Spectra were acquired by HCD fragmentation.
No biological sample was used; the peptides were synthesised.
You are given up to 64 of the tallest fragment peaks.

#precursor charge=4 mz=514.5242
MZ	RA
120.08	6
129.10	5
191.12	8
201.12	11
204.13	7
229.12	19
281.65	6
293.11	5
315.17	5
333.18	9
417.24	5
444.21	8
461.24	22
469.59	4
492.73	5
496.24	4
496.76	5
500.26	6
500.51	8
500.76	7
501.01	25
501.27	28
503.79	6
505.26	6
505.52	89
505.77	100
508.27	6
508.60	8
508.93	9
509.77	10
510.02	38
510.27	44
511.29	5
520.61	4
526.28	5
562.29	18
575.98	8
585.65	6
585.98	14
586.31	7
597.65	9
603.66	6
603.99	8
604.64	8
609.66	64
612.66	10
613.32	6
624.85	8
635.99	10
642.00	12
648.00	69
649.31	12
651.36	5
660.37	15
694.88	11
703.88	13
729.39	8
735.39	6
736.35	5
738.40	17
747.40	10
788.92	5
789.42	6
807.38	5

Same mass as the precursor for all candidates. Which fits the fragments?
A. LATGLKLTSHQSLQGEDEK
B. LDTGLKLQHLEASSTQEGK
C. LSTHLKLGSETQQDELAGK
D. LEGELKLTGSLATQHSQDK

Candidate B, LDTGLKLQHLEASSTQEGK. Series b and y, matched ions: 2 for A, 18 for B, 3 for C and 3 for D.

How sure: very strong
Peak labels: 204.13 y2 +GK | 333.18 y3 +E | 461.24 y4 +Q | 562.29 y5 +T | 281.65 y5²⁺ | 649.31 y6 +S | 736.35 y7 +S | 807.38 y8 +A | 575.98 y16³⁺ | 609.66 y17³⁺ +T | 648.00 y18³⁺ +D | 229.12 b2 +LD | 503.79 b9²⁺ | 624.85 b11²⁺ +LE | 660.37 b12²⁺ +A | 703.88 b13²⁺ +S | 469.59 b13³⁺ | 747.40 b14²⁺ +S | 129.10 y1-H2O | 315.17 y3-H2O | 444.21 y4-NH3 | 651.36 b12-H2O²⁺ | 694.88 b13-H2O²⁺ | 738.40 b14-H2O²⁺ | 788.92 b15-H2O²⁺ | 201.12 a2 | 510.02 precursor-H2O⁴⁺ | 510.27 precursor-H2O⁴⁺ M+1 | 789.42 b15-H2O²⁺ M+1